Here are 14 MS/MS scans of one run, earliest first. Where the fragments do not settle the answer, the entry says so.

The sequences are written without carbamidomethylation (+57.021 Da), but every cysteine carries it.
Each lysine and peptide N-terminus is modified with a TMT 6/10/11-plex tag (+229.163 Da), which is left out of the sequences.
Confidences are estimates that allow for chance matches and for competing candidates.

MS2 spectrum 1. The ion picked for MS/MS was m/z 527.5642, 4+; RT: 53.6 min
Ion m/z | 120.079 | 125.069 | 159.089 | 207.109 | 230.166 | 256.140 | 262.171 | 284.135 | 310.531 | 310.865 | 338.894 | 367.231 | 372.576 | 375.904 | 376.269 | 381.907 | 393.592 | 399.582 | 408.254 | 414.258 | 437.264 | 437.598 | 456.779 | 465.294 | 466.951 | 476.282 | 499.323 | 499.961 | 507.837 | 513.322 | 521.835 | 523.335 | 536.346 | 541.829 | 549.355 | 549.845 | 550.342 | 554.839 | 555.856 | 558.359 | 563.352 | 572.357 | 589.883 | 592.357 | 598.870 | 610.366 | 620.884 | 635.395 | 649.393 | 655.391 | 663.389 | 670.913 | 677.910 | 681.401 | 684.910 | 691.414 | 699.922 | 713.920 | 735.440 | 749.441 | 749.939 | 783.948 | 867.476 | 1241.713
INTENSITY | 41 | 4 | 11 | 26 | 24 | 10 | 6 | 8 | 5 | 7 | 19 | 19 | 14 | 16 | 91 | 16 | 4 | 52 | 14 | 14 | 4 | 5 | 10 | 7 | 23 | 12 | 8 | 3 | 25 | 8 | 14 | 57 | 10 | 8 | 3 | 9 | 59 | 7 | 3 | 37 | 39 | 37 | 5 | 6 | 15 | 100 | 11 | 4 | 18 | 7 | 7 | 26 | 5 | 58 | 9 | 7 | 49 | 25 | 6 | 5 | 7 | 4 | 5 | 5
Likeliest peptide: KREGITPWASFK
Est. probability: 99%
Elemental formula: C90[13C]12H162N21[15N]3O23
Calculated mass: 2106.2558 Da
Intensity explained: 54%
Backbone bonds with an ion: 8 of 11
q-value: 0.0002
From protein: A-kinase anchor protein 12 (Akap12, Q9WTQ5)
Annotation: 376.269: y(1), 523.335: y(2), 262.171: y(2)++, 610.366: y(3), 681.401: y(4), 867.476: y(5), 465.294: b(4)++, 310.531: b(4)+++, 521.835: b(5)++, 572.357: b(6)++, 381.907: b(6)+++, 620.884: b(7)++, 414.258: b(7)+++, 713.920: b(8)++, 476.282: b(8)+++, 749.441: b(9)++, 499.961: b(9)+++, 592.357: y(3)-H2O, 663.389: y(4)-H2O, 456.779: b(4)-NH3++, 513.322: b(5)-NH3++, 563.352: b(6)-H2O++, 783.948: b(10)-H2O++, 256.140: int(PW-CO), 284.135: int(PW), 120.079: imm(F), 159.089: imm(W), 230.166: tag ion, 749.939: b(9)++ isotope

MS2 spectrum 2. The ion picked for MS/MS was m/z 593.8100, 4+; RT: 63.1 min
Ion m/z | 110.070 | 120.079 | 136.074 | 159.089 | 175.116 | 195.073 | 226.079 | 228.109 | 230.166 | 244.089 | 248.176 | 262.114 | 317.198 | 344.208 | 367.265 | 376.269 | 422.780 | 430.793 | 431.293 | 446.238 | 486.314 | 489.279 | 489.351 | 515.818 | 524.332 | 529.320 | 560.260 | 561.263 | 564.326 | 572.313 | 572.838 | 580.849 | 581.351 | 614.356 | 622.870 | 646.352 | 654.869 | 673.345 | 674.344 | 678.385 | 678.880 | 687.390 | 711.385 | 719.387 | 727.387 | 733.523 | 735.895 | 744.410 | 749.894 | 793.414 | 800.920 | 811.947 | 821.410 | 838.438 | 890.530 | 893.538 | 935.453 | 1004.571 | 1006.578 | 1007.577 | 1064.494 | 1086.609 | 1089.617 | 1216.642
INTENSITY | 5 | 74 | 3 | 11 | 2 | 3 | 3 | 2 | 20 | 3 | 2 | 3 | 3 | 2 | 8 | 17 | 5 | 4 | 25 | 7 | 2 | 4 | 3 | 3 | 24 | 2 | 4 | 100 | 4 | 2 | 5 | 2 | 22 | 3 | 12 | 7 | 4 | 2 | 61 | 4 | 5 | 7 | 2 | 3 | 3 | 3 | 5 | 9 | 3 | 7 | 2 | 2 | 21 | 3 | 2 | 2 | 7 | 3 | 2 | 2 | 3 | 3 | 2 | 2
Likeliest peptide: SEDLFNEM(ox)NWQKK
Est. probability: 99%
Elemental formula: C97[13C]12H169N22[15N]3O31S
Calculated mass: 2371.2451 Da
Intensity explained: 82%
Backbone bonds with an ion: 12 of 12
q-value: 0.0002
From protein: Inositol 1,4,5-trisphosphate-gated calcium channel ITPR1 (Itpr1, P11881)
Annotation: 376.269: y(1), 733.523: y(2), 367.265: y(2)++, 431.293: y(3)++, 524.332: y(4)++, 581.351: y(5)++, 654.869: y(6)++, 719.387: y(7)++, 317.198: b(1), 446.238: b(2), 561.263: b(3), 674.344: b(4), 821.410: b(5), 935.453: b(6), 1064.494: b(7), 422.780: y(3)-NH3++, 515.818: y(4)-NH3++, 572.838: y(5)-NH3++, 622.870: y(6)-CH4SO++, 646.352: y(6)-NH3++, 687.390: y(7)-CH4SO++, 793.414: a(5), 226.079: int(NE-H2O), 244.089: int(NE), 262.114: int(FN), 486.314: int(QK), 120.079: imm(F), 159.089: imm(W), 230.166: tag ion

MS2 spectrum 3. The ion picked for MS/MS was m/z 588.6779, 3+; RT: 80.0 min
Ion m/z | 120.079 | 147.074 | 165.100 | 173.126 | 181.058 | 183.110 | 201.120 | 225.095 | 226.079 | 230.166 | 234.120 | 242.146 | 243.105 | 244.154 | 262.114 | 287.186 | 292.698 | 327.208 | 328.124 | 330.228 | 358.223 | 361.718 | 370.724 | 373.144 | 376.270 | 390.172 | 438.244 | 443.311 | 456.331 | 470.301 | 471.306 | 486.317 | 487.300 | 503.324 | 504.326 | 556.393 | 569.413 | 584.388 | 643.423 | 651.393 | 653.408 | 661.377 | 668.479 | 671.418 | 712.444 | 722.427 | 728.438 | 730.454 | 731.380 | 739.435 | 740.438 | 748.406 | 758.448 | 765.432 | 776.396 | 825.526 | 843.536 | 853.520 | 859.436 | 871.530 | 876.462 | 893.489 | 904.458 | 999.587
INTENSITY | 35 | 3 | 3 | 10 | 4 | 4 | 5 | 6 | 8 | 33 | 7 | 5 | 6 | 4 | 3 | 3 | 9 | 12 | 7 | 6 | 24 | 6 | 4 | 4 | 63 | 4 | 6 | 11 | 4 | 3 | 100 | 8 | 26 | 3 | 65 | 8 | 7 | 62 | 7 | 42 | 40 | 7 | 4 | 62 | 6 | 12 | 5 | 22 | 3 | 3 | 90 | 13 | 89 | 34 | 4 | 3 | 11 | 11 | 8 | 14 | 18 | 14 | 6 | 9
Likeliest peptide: GALLSSIQNFQK
Est. probability: 99%
Elemental formula: C74[13C]8H136N18[15N]2O22
Calculated mass: 1763.0347 Da
Intensity explained: 87%
Backbone bonds with an ion: 11 of 11
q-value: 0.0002
From protein: PX domain-containing protein kinase-like protein (Pxk, Q8BX57)
Annotation: 376.270: y(1), 504.326: y(2), 651.393: y(3), 765.432: y(4), 893.489: y(5), 287.186: b(1), 358.223: b(2), 471.306: b(3), 584.388: b(4), 671.418: b(5), 758.448: b(6), 871.530: b(7), 999.587: b(8), 486.317: y(2)-H2O, 487.300: y(2)-NH3, 244.154: y(2)-NH3++, 748.406: y(4)-NH3, 876.462: y(5)-NH3, 653.408: b(5)-H2O, 740.438: b(6)-H2O, 853.520: b(7)-H2O, 330.228: a(2), 443.311: a(3), 556.393: a(4), 643.423: a(5), 730.454: a(6), 843.536: a(7), 173.126: int(LS-CO), 183.110: int(LS-H2O), 201.120: int(LS), 234.120: int(NF-CO), 242.146: int(IQ), 243.105: int(QN), 262.114: int(NF), 390.172: int(QNF), 120.079: imm(F), 230.166: tag ion

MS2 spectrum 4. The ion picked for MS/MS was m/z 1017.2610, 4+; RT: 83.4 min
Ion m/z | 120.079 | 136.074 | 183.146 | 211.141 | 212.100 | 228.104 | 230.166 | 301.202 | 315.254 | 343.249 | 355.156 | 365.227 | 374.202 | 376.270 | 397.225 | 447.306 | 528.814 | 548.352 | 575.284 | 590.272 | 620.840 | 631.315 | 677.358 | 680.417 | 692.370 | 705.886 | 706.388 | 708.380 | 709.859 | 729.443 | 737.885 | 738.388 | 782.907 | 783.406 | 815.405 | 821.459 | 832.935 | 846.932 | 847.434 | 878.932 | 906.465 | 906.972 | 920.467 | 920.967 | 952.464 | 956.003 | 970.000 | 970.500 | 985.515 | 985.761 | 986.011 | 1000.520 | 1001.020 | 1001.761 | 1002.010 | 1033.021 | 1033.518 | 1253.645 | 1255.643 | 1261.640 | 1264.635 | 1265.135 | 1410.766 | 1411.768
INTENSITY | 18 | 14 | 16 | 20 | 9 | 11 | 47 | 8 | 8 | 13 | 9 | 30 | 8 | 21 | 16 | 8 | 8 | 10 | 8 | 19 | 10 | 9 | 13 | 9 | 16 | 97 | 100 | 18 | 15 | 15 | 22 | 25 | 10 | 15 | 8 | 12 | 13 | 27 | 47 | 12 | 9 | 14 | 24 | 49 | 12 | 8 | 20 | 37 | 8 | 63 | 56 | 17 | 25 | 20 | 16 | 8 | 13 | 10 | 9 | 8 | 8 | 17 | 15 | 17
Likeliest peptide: SSSGM(ox)PIRIENPNQFVPLYTDPQEVLDM(ox)RNK
Est. probability: 60%
Annotation: 376.270: y(1), 397.225: y(4)++, 737.885: y(10)++, 878.932: b(14)++, 952.464: b(15)++, 729.443: y(4)-CH4SO, 365.227: y(4)-CH4SO++, 1410.766: y(10)-CH4SO, 705.886: y(10)-CH4SO++, 631.315: b(5)-CH4SO, 120.079: imm(F), 136.074: imm(Y), 230.166: tag ion, 706.388: y(10)-CH4SO++ isotope, 738.388: y(10)++ isotope, 1411.768: y(10)-CH4SO isotope

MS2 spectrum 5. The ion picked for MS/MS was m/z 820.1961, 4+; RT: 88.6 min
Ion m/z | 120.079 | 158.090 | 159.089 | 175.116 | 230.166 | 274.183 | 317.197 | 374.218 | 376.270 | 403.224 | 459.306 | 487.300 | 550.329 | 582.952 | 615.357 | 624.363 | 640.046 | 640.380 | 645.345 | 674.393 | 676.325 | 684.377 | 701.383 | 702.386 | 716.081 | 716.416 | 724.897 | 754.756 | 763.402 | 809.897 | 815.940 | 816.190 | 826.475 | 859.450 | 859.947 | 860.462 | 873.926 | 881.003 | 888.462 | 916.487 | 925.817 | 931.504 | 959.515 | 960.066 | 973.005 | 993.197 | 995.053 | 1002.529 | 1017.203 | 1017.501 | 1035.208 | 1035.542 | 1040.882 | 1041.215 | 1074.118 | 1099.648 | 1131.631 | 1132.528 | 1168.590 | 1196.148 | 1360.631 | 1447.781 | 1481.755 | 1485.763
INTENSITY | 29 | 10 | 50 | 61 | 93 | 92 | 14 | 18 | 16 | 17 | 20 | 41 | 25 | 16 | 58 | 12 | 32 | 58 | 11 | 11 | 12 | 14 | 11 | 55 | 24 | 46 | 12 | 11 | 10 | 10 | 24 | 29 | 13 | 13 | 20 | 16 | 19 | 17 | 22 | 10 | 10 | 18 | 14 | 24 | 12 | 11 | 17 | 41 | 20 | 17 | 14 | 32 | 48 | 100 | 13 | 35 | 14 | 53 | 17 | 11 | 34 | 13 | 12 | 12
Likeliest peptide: SGLQSWEDIDKLNSFPKLEEVR
Est. probability: 99%
Elemental formula: C139[13C]12H240N33[15N]3O44
Calculated mass: 3276.7963 Da
Intensity explained: 64%
Backbone bonds with an ion: 17 of 21
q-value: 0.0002
From protein: Tubulin-specific chaperone cofactor E-like protein (Tbcel, Q8C5W3)
Annotation: 175.116: y(1), 274.183: y(2), 403.224: y(3), 645.345: y(5), 1099.648: y(7), 550.329: y(7)++, 1447.781: y(10), 640.046: y(12)+++, 716.081: y(14)+++, 317.197: b(1), 374.218: b(2), 487.300: b(3), 615.357: b(4), 702.386: b(5), 888.462: b(6), 1017.501: b(7), 1132.528: b(8), 1360.631: b(10), 859.450: b(11)++, 973.005: b(13)++, 158.090: y(1)-NH3, 684.377: b(5)-H2O, 459.306: a(3), 674.393: a(5), 815.940: prec-NH3++++, 826.475: int(PKLEE), 120.079: imm(F), 159.089: imm(W), 230.166: tag ion, 640.380: y(12)+++ isotope, 716.416: y(14)+++ isotope, 816.190: prec-NH3++++ isotope, 859.947: b(11)++ isotope

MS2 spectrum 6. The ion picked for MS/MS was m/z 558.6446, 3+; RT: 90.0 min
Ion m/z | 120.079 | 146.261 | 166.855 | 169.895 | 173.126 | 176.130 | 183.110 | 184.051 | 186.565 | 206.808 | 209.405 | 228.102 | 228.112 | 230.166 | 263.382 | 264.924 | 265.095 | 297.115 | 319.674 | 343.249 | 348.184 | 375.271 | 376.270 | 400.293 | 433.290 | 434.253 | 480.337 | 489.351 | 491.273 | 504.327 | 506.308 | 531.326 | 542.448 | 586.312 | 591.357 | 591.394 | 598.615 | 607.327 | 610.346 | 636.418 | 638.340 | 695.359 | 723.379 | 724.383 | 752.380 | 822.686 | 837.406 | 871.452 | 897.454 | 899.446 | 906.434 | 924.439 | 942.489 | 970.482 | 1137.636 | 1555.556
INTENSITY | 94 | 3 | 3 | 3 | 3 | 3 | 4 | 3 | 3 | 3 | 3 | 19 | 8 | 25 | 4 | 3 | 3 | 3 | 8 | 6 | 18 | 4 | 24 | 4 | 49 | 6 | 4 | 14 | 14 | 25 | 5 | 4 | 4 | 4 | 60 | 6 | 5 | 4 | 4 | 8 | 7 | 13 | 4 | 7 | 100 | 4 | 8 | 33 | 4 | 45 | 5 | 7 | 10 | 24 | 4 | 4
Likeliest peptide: GFGFGGFAISAGK
Est. probability: 99%
Elemental formula: C74[13C]8H122N16[15N]2O19
Calculated mass: 1672.9343 Da
Intensity explained: 72%
Backbone bonds with an ion: 11 of 12
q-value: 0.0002
From protein: ATP-dependent RNA helicase DDX42 (Ddx42, Q810A7)
Annotation: 376.270: y(1), 433.290: y(2), 504.327: y(3), 591.357: y(4), 434.253: b(2), 491.273: b(3), 638.340: b(4), 695.359: b(5), 752.380: b(6), 899.446: b(7), 970.482: b(8), 610.346: a(4), 724.383: a(6), 871.452: a(7), 942.489: a(8), 120.079: imm(F), 230.166: tag ion

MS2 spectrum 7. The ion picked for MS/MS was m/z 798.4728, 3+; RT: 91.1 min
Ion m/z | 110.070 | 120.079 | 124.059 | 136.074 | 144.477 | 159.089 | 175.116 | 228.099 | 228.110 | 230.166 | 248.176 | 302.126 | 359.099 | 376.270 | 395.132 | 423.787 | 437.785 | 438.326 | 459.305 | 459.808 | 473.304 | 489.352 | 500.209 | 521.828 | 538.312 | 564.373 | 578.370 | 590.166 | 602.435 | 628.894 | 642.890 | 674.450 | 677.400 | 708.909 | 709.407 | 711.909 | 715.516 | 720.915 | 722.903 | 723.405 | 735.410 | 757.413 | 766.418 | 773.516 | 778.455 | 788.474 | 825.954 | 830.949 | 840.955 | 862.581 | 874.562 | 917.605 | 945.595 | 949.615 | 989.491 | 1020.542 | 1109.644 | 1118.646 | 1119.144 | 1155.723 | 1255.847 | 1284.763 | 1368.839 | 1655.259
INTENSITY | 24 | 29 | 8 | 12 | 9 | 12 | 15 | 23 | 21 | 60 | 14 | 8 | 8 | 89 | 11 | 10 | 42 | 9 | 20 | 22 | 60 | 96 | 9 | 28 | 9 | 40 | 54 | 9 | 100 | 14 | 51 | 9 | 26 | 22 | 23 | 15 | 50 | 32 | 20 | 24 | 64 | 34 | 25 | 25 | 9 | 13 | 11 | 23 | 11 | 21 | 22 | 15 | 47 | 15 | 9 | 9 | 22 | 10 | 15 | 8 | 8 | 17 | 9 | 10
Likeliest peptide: SKVTAPLECSFLLLK
Est. probability: 99%
Elemental formula: C102[13C]12H192N21[15N]3O28S
Calculated mass: 2392.4372 Da
Intensity explained: 63%
Backbone bonds with an ion: 13 of 14
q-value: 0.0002
From protein: Zinc finger TRAF-type-containing protein 1 (Zftraf1, P0DW87)
Annotation: 376.270: y(1), 489.352: y(2), 602.435: y(3), 715.516: y(4), 862.581: y(5), 949.615: y(6), 1109.644: y(7), 674.450: b(2), 773.516: b(3), 874.562: b(4), 437.785: b(4)++, 945.595: b(5), 473.304: b(5)++, 521.828: b(6)++, 1155.723: b(7), 578.370: b(7)++, 1284.763: b(8), 642.890: b(8)++, 722.903: b(9)++, 766.418: b(10)++, 757.413: b(10)-H2O++, 830.949: b(11)-H2O++, 917.605: a(5), 395.132: int(CSF), 500.209: int(PLEC), 120.079: imm(F), 230.166: tag ion, 723.405: b(9)++ isotope

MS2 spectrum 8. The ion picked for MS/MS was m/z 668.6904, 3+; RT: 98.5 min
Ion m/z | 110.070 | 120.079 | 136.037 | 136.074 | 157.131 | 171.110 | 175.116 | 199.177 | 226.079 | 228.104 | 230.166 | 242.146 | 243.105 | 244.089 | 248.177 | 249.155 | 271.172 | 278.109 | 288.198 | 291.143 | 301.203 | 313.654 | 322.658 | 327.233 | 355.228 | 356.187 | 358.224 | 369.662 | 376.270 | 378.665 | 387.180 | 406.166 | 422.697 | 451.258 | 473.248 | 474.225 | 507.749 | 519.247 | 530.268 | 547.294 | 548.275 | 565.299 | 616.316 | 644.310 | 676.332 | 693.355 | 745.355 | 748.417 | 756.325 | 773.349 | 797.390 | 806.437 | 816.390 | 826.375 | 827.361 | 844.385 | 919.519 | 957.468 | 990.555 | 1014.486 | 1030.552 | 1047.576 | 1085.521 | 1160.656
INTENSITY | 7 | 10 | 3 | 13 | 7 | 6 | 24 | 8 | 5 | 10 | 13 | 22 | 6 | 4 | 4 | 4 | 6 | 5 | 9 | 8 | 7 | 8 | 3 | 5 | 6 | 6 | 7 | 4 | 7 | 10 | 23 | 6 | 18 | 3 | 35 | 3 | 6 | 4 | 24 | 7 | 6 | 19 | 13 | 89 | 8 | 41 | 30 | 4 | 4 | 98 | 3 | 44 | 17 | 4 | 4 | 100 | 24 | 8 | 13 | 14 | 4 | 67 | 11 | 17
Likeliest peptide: AGDGNEAIGALIQNYIR
Est. probability: 90%
Elemental formula: C84[13C]4H143N24[15N]O28
Calculated mass: 2003.0639 Da
Intensity explained: 84%
Backbone bonds with an ion: 16 of 16
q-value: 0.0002
From protein: Kinesin-like protein KIF21B (Kif21b, Q9QXL1)
Annotation: 175.116: y(1), 288.198: y(2), 451.258: y(3), 565.299: y(4), 693.355: y(5), 806.437: y(6), 919.519: y(7), 990.555: y(8), 1047.576: y(9), 1160.656: y(10), 301.203: b(1), 358.224: b(2), 473.248: b(3), 530.268: b(4), 644.310: b(5), 773.349: b(6), 844.385: b(7), 957.468: b(8), 1014.486: b(9), 1085.521: b(10), 271.172: y(2)-NH3, 548.275: y(4)-NH3, 676.332: y(5)-NH3, 1030.552: y(9)-NH3, 756.325: b(6)-NH3, 826.375: b(7)-H2O, 827.361: b(7)-NH3, 616.316: a(5), 745.355: a(6), 816.390: a(7), 171.110: int(IG), 226.079: int(NE-H2O), 242.146: int(IQ), 243.105: int(QN), 244.089: int(NE), 278.109: int(NY), 355.228: int(LIQ), 356.187: int(IQN), 406.166: int(QNY), 519.247: int(IQNY), 136.074: imm(Y), 230.166: tag ion

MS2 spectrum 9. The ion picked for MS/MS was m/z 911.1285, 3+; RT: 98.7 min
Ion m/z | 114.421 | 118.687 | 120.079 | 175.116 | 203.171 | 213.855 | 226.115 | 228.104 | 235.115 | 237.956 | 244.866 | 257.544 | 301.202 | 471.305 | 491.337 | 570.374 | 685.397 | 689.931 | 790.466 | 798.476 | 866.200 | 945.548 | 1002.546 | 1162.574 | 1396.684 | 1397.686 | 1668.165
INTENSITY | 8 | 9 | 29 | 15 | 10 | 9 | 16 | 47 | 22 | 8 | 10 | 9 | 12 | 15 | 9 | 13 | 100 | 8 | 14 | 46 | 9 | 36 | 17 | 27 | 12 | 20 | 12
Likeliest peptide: AVAVDLFPQTPHCEM(ox)LILFER
Est. probability: 90%
Elemental formula: C121[13C]4H196N29[15N]O34S2
Calculated mass: 2730.4076 Da
Intensity explained: 73%
Backbone bonds with an ion: 9 of 20
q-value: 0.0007
From protein: tRNA (uracil-5-)-methyltransferase homolog A (Trmt2a, Q8BNV1)
Annotation: 175.116: y(1), 226.115: y(3)++, 790.466: y(6), 301.202: b(1), 471.305: b(3), 570.374: b(4), 685.397: b(5), 798.476: b(6), 945.548: b(7), 1002.546: y(8)-CH4SO, 1162.574: y(9)-CH4SO, 1396.684: y(11)-CH4SO, 235.115: int(PH), 120.079: imm(F), 1397.686: y(11)-CH4SO isotope

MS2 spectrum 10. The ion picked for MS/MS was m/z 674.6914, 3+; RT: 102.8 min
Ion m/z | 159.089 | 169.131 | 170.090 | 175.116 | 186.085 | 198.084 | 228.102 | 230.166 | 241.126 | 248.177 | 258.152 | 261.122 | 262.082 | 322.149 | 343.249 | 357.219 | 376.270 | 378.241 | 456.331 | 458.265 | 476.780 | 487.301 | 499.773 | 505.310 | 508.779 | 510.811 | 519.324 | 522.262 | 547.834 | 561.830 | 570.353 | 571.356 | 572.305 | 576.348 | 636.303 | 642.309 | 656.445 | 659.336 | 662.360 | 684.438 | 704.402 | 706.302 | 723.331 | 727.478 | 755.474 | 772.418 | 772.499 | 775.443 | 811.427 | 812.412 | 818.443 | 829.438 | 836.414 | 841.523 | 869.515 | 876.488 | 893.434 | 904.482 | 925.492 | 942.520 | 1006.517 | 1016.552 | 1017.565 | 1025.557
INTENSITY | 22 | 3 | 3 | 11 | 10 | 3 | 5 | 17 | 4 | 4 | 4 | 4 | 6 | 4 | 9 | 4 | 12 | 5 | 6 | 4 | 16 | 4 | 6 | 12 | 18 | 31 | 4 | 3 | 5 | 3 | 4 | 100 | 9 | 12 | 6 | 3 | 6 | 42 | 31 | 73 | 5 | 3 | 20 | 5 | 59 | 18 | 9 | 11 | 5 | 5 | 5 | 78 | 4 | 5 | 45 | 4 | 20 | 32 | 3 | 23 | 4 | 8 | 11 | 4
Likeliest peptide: ILDIANM(ox)LGLSNTVM(ox)R
Est. probability: 99%
Elemental formula: C83[13C]4H153N22[15N]O27S2
Calculated mass: 2021.0852 Da
Intensity explained: 67%
Backbone bonds with an ion: 14 of 15
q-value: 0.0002
From protein: Golgi SNAP receptor complex member 2 (Gosr2, O35166)
Annotation: 175.116: y(1), 322.149: y(2), 522.262: y(4), 636.303: y(5), 723.331: y(6), 836.414: y(7), 893.434: y(8), 1006.517: y(9), 343.249: b(1), 456.331: b(2), 571.356: b(3), 684.438: b(4), 755.474: b(5), 869.515: b(6), 1016.552: b(7), 258.152: y(2)-CH4SO, 357.219: y(3)-CH4SO, 458.265: y(4)-CH4SO, 572.305: y(5)-CH4SO, 659.336: y(6)-CH4SO, 706.302: y(6)-NH3, 772.418: y(7)-CH4SO, 829.438: y(8)-CH4SO, 942.520: y(9)-CH4SO, 656.445: a(4), 727.478: a(5), 841.523: a(6), 186.085: int(AN), 261.122: int(M(ox)L), 262.082: int(NM(ox)), 230.166: tag ion
Likely interfering peptide: FLGDIEIWNQAEK/3 at m/z 674.36, with 376.270: y(1), 505.310: y(2), 576.348: y(3), 662.360: b(4), 704.402: y(4), 775.443: b(5), 818.443: y(5), 904.482: b(6), 1017.565: b(7)

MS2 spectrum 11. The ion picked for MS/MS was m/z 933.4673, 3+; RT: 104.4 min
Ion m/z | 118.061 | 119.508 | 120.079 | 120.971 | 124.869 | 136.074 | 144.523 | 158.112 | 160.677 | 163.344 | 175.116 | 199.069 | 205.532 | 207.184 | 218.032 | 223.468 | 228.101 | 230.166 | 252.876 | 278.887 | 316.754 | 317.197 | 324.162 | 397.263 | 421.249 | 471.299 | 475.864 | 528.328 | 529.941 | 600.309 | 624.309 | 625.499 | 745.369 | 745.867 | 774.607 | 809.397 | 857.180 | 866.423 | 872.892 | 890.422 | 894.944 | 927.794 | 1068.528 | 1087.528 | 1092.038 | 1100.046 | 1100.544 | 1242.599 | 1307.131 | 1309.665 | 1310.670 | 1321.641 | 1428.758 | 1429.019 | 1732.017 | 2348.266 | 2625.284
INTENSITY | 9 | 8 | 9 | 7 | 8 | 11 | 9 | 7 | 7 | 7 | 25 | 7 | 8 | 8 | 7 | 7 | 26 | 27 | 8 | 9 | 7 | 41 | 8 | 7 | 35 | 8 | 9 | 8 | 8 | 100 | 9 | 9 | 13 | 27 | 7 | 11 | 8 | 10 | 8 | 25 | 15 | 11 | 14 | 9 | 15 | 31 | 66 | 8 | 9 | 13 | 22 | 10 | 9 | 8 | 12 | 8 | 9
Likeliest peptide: SPADPSRYITGDQLGALYQDFVR
Est. probability: 90%
Elemental formula: C122[13C]4H193N32[15N]O39
Calculated mass: 2797.4238 Da
Intensity explained: 49%
Backbone bonds with an ion: 7 of 22
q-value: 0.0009
From protein: Gamma-enolase (Eno2, P17183)
Annotation: 175.116: y(1), 421.249: y(3), 1068.528: y(9), 1309.665: y(11), 1100.046: y(19)++, 317.197: b(1), 600.309: b(4), 745.369: b(12)++, 809.397: b(13)++, 927.794: prec-NH3+++, 120.079: imm(F), 136.074: imm(Y), 230.166: tag ion, 1100.544: y(19)++ isotope

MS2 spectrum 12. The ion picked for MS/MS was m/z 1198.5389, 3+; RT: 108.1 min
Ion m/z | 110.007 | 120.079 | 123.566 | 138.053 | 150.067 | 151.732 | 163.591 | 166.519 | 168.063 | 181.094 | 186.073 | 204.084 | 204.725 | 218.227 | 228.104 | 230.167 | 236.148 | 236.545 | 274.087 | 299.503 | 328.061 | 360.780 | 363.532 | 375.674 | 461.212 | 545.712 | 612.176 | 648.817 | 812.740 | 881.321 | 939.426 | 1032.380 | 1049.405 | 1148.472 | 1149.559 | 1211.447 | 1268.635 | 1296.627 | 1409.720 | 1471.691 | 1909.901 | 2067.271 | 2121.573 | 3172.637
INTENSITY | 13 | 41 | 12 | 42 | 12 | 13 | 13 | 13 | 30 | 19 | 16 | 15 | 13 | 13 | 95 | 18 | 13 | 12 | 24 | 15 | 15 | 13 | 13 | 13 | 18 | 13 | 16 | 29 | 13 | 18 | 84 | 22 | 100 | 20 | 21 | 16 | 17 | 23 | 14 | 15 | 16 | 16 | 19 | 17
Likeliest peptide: YSWSGEPLFLSCPTFEVSEVPACSGCGGQR
Est. probability: 60%
Annotation: 881.321: y(8), 1049.405: y(10), 1148.472: y(11), 939.426: b(6), 1149.559: b(8), 1296.627: b(9), 1032.380: y(10)-NH3, 1268.635: a(9), 120.079: imm(F), 230.167: tag ion

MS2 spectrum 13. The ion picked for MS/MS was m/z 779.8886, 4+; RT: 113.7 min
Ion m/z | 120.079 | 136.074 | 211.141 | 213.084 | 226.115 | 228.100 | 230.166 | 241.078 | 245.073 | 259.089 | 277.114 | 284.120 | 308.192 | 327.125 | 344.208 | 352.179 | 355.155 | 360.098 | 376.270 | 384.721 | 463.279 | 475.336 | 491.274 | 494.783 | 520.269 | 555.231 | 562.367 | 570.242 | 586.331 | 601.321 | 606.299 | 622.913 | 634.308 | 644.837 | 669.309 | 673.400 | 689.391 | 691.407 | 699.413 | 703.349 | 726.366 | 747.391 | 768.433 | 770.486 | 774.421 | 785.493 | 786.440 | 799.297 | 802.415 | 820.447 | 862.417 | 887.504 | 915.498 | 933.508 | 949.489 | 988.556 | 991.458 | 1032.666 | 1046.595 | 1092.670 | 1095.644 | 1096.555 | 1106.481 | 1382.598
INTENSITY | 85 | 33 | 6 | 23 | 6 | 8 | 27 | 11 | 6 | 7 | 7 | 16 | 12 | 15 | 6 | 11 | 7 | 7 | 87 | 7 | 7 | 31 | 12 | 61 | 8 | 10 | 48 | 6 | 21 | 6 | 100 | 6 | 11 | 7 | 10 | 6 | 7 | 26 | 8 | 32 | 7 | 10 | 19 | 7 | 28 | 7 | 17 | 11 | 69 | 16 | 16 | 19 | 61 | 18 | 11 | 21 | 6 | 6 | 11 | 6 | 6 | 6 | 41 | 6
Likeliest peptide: NFDPVLPPLPDNIDEDFEEESVK
Est. probability: 99%
Elemental formula: C135[13C]8H216N28[15N]2O47
Calculated mass: 3115.5643 Da
Intensity explained: 65%
Backbone bonds with an ion: 13 of 22
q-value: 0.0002
From protein: MAGUK p55 subfamily member 3 (Mpp3, O88910)
Annotation: 376.270: y(1), 475.336: y(2), 562.367: y(3), 691.407: y(4), 820.447: y(5), 949.489: y(6), 1096.555: y(7), 344.208: b(1), 491.274: b(2), 606.299: b(3), 703.349: b(4), 802.415: b(5), 915.498: b(6), 673.400: y(4)-H2O, 463.279: a(2), 774.421: a(5), 887.504: a(6), 211.141: int(LP), 213.084: int(DP), 241.078: int(EE-H2O), 245.073: int(DE), 259.089: int(EE), 277.114: int(FE), 308.192: int(LPP), 327.125: int(PDN), 360.098: int(DED), 520.269: int(PPLPD), 555.231: int(PDNID), 634.308: int(PPLPDN), 120.079: imm(F), 230.166: tag ion

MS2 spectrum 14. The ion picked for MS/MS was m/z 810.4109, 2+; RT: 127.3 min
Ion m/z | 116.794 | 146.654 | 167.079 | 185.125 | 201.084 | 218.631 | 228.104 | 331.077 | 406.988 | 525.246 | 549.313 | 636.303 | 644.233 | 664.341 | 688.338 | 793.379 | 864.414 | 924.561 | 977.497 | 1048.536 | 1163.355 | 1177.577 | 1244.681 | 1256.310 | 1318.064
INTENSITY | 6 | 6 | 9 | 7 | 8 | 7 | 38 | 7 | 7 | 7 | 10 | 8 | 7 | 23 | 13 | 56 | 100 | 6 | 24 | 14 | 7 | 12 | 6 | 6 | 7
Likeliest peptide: GIYDDAISSFFR
Est. probability: 55%
Annotation: 793.379: b(5), 864.414: b(6), 977.497: b(7)

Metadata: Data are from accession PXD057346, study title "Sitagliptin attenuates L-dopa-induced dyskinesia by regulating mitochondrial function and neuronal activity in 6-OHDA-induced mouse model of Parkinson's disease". Sample origin: Mus musculus. Recorded for this sample: run type: fraction series; material: striatum; mixed conditions: vehicle + L-dopa and sitagliptin + L-dopa; fraction: fraction 07. Peptides were generated by digestion with trypsin. The instrument was Orbitrap Exploris 240, and the fragmentation method was HCD.